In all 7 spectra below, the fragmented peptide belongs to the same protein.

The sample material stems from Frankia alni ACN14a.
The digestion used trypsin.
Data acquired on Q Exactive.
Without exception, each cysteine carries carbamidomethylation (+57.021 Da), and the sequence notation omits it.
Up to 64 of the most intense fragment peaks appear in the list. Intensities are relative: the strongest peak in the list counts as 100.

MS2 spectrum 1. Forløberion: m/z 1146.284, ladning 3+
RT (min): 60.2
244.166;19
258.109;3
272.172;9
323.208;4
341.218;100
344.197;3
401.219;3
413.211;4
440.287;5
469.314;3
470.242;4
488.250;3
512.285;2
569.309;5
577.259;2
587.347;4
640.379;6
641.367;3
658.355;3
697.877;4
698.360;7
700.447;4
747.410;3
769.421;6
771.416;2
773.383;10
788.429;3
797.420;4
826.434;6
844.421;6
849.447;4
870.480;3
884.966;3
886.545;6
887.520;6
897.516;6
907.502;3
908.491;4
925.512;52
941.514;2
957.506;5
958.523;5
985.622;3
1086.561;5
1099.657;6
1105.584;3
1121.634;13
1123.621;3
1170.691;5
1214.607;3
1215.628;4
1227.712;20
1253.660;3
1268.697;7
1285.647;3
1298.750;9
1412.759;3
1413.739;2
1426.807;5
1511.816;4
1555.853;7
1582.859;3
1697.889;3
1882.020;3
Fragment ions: 244.166 y(2); 258.109 int(EQ); 323.208 y(3)-H2O; 341.218 y(3); 344.197 int(PVF); 401.219 int(PVFG); 440.287 y(4); 488.250 int(PVFGS); 640.379 b(6); 641.367 y(13)-NH3^2+; 697.877 b(14)-H2O^2+; 700.447 y(6); 747.410 b(15)-H2O^2+; 769.421 b(7); 849.447 b(17)^2+; 884.966 b(18)^2+; 886.545 y(8); 897.516 a(9); 907.502 b(9)-H2O; 908.491 b(9)-NH3; 925.512 b(9); 941.514 b(19)^2+; 1099.657 y(10); 1105.584 b(22)^2+; 1121.634 b(11); 1170.691 y(11); 1227.712 y(12); 1268.697 b(12); 1298.750 y(13); 1412.759 b(14); 1426.807 y(14); 1511.816 b(15); 1555.853 y(15); 1582.859 b(16); 1697.889 b(17); 1882.020 b(19)
Assignment: KVGQQVEGVPVFGSVADAIEQAGANVSVIFVPPK (near certain)

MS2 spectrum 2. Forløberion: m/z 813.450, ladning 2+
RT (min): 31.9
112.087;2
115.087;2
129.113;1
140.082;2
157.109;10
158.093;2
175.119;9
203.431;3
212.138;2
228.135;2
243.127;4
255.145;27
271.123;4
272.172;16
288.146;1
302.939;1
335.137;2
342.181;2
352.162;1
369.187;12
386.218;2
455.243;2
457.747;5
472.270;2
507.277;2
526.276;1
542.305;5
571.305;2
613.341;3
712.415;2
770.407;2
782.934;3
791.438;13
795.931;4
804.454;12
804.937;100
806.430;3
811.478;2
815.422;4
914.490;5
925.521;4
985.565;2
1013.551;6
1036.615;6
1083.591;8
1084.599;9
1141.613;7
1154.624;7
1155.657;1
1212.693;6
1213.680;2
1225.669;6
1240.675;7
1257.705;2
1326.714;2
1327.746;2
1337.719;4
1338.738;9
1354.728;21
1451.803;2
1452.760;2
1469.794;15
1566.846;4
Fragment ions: 112.087 R-NH3 immonium; 129.113 a(1); 157.109 y(1)-H2O; 158.093 y(1)-NH3; 175.119 y(1); 228.135 int(VAG); 255.145 y(2)-NH3; 271.123 b(2)-NH3; 272.172 y(2); 288.146 b(2); 369.187 y(3)-NH3; 386.218 y(3); 455.243 b(4)-NH3; 457.747 b(9)^2+; 472.270 b(4); 507.277 b(10)^2+; 526.276 b(5)-NH3; 542.305 y(5); 571.305 b(12)^2+; 613.341 y(6); 712.415 y(7); 804.454 precursor-H2O^2+; 804.937 precursor-NH3^2+; 811.478 y(8); 815.422 b(8); 914.490 b(9); 925.521 y(9); 985.565 a(10); 1013.551 b(10); 1083.591 y(11); 1084.599 b(11); 1141.613 b(12); 1154.624 y(12); 1212.693 a(13); 1225.669 y(13); 1240.675 b(13); 1337.719 b(14)-NH3; 1338.738 y(14); 1354.728 b(14); 1451.803 b(15); 1452.760 y(15)-NH3; 1469.794 y(15)
Assignment: RMLAAGTNVVAGVNPR (near certain)

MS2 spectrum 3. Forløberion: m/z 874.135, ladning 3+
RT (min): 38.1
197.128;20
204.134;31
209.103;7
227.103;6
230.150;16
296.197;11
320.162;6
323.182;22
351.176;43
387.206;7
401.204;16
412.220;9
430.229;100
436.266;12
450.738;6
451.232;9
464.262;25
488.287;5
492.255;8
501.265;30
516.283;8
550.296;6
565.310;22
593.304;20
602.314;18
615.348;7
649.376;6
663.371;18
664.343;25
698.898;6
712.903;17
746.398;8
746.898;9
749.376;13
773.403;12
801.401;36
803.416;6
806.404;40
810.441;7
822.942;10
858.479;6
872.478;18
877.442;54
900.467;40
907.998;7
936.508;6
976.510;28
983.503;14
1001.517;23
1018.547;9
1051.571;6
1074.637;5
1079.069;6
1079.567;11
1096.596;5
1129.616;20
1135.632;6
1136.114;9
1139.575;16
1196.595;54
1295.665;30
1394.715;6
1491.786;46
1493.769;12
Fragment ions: 197.128 int(PV); 204.134 y(2); 209.103 int(AH); 227.103 int(PE); 230.150 int(TK); 296.197 int(PVV); 320.162 int(VGY); 323.182 a(4); 351.176 b(4); 401.204 b(8)^2+; 412.220 y(4)-H2O; 430.229 y(4); 436.266 a(5); 450.738 b(9)^2+; 451.232 int(AHIE); 464.262 b(5); 492.255 b(10)-H2O^2+; 501.265 y(5); 516.283 int(PVVGY); 565.310 b(11)^2+; 593.304 b(6); 602.314 y(6); 615.348 int(PVVGYV); 663.371 b(13)^2+; 664.343 b(7); 712.903 b(14)^2+; 746.398 y(15)^2+; 746.898 y(15)^2+ isotope; 749.376 y(7); 773.403 a(8); 801.401 b(8); 806.404 y(8); 810.441 y(16)^2+; 822.942 b(16)^2+; 872.478 b(17)^2+; 877.442 y(9); 900.467 b(9); 907.998 b(18)^2+; 936.508 b(19)^2+; 976.510 y(10); 983.503 b(10)-H2O; 1001.517 b(10); 1051.571 b(21)-H2O^2+; 1079.069 y(21)^2+; 1079.567 y(21)^2+ isotope; 1129.616 b(11); 1139.575 y(11); 1196.595 y(12); 1295.665 y(13); 1491.786 y(15)
Assignment: AAAHIEAHVTKPVVGYVAGFTAPEGK (near certain)

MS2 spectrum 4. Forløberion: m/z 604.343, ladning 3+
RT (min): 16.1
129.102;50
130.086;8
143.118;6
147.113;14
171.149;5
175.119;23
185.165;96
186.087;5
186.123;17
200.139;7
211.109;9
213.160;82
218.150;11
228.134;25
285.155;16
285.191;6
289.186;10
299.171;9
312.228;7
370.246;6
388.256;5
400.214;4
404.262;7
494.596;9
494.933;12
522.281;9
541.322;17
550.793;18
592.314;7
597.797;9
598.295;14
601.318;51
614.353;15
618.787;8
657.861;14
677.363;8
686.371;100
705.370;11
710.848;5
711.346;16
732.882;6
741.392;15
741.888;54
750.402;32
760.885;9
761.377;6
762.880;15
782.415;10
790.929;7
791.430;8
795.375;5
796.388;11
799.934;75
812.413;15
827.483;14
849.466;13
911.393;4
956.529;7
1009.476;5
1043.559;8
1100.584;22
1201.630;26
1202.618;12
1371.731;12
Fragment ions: 175.119 y(1); 185.165 a(2); 186.087 int(QG); 200.139 int(VQ-CO); 213.160 b(2); 228.134 int(VQ); 285.155 int(VQG); 299.171 int(QGI); 312.228 b(3); 404.262 y(3); 522.281 y(9)^2+; 541.322 y(4); 550.793 y(10)^2+; 592.314 y(11)-H2O^2+; 601.318 y(11)^2+; 657.861 y(12)^2+; 677.363 y(13)-H2O^2+; 686.371 y(13)^2+; 741.392 y(14)-H2O^2+; 741.888 y(14)-NH3^2+; 750.402 y(14)^2+; 790.929 y(15)-H2O^2+; 791.430 y(15)-H2O^2+ isotope; 799.934 y(15)^2+; 827.483 y(7); 849.466 y(16)^2+; 956.529 y(8); 1043.559 y(9); 1100.584 y(10); 1201.630 y(11); 1371.731 y(13)
Assignment: IVVQGITGSEGTKHTKR (near certain)
Probable co-eluting peptide: GKVDHALRSDDPEVAAK, 3+, precursor 603.31. Ions: 147.113 y(1); 186.123 b(2); 218.150 y(2); 285.191 b(3); 289.186 y(3); 388.256 y(4); 614.353 y(6)

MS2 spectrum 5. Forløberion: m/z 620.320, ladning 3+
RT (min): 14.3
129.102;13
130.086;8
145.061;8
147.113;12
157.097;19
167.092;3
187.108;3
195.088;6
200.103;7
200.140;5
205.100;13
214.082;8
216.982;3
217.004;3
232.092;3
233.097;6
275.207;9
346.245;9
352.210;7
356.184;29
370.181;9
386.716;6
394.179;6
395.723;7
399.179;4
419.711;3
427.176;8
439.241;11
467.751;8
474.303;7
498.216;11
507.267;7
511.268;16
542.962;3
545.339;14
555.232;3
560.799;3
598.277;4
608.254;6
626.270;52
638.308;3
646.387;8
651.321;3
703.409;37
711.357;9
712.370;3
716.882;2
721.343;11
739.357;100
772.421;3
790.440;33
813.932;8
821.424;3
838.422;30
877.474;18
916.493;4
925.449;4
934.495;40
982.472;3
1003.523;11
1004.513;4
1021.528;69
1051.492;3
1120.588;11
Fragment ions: 129.102 y(1)-H2O; 130.086 y(1)-NH3; 145.061 int(SG); 147.113 y(1); 167.092 int(GH-CO); 187.108 int(VS); 195.088 int(GH); 200.103 int(AQ); 200.140 int(AK); 205.100 a(2); 214.082 int(SGS-H2O); 232.092 int(SGS); 233.097 b(2); 275.207 y(2); 346.245 y(3); 352.210 y(7)^2+; 370.181 b(8)^2+; 386.716 y(8)-H2O^2+; 395.723 y(8)^2+; 399.179 a(4); 419.711 b(9)^2+; 427.176 b(4); 439.241 y(9)^2+; 467.751 y(10)^2+; 474.303 y(4); 498.216 b(5); 511.268 y(11)^2+; 545.339 y(5); 555.232 b(6); 560.799 y(12)^2+; 598.277 b(14)-H2O^2+; 608.254 b(7)-H2O; 626.270 b(7); 646.387 y(6); 703.409 y(7); 711.357 a(8); 716.882 y(16)^2+; 721.343 b(8)-H2O; 739.357 b(8); 790.440 y(8); 813.932 y(18)^2+; 838.422 b(9); 877.474 y(9); 916.493 y(10)-H2O; 925.449 b(10); 934.495 y(10); 982.472 b(11); 1003.523 y(11)-H2O; 1021.528 y(11); 1051.492 b(12)-H2O; 1120.588 y(12)
Assignment: TMGHAGAIVSGSSGTAQAKK (near certain)

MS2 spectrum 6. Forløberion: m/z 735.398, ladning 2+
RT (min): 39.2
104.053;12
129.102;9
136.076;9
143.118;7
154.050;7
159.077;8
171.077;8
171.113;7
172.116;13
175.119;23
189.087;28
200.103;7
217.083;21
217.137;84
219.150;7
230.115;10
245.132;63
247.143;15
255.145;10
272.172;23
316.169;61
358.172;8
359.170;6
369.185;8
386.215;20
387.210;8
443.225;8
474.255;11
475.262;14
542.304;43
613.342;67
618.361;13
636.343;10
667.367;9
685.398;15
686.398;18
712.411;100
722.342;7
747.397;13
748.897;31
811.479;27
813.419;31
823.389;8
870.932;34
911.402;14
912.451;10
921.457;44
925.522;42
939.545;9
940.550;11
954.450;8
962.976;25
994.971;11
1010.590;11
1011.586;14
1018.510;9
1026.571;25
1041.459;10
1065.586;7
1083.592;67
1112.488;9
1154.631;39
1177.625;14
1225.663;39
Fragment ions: 104.053 M immonium; 143.118 int(VA-CO); 159.077 int(GT); 171.113 int(VA); 175.119 y(1); 200.103 int(AAG); 217.137 a(2); 230.115 int(AGT); 245.132 b(2); 255.145 y(2)-NH3; 272.172 y(2); 316.169 b(3); 369.185 y(3)-NH3; 386.215 y(3); 387.210 b(4); 542.304 y(5); 613.342 y(6); 712.411 y(7); 811.479 y(8); 925.522 y(9); 1026.571 y(10); 1065.586 y(11)-H2O; 1083.592 y(11); 1154.631 y(12); 1225.663 y(13)
Assignment: MLAAGTNVVAGVNPR (near certain)

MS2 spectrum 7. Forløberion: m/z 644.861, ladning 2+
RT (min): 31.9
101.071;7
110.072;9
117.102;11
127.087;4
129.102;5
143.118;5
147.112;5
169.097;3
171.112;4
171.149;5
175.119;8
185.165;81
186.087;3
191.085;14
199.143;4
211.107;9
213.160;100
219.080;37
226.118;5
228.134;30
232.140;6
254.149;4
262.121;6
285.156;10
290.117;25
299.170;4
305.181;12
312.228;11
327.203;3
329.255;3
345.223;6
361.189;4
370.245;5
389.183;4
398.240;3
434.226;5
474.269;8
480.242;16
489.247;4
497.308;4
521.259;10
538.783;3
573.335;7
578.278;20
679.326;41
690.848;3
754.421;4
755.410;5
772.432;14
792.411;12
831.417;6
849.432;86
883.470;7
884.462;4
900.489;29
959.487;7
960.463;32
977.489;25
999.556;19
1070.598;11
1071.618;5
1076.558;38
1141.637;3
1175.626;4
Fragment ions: 101.071 Q immonium; 129.102 y(1)-H2O; 143.118 int(GI-CO); 147.112 y(1); 171.112 int(GI); 171.149 int(VV-CO); 185.165 a(2); 186.087 int(QG); 199.143 int(VV); 213.160 b(2); 228.134 int(VQ); 285.156 int(VQG); 299.170 int(QGI); 305.181 y(3); 312.228 b(3); 327.203 int(VVQ); 398.240 int(VQGI); 434.226 y(4); 480.242 y(10)-H2O^2+; 489.247 y(10)^2+; 497.308 b(5); 521.259 y(5); 538.783 y(11)^2+; 578.278 y(6); 679.326 y(7); 792.411 y(8); 831.417 y(9)-H2O; 849.432 y(9); 959.487 y(10)-H2O; 960.463 y(10)-NH3; 977.489 y(10); 1076.558 y(11); 1175.626 y(12)
Assignment: IVVQGITGSEGTK (near certain)

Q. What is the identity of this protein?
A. Succinate--CoA ligase [ADP-forming] subunit alpha (sucD, Q0RRJ9).

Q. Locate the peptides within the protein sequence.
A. IVVQGITGSEGTK (11-23), IVVQGITGSEGTKHTKR (11-27), RMLAAGTNVVAGVNPR (27-42), MLAAGTNVVAGVNPR (28-42), KVGQQVEGVPVFGSVADAIEQAGANVSVIFVPPK (43-76), AAAHIEAHVTKPVVGYVAGFTAPEGK (217-242), TMGHAGAIVSGSSGTAQAKK (243-262).

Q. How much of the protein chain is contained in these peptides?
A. 112 out of 290 residues (39%).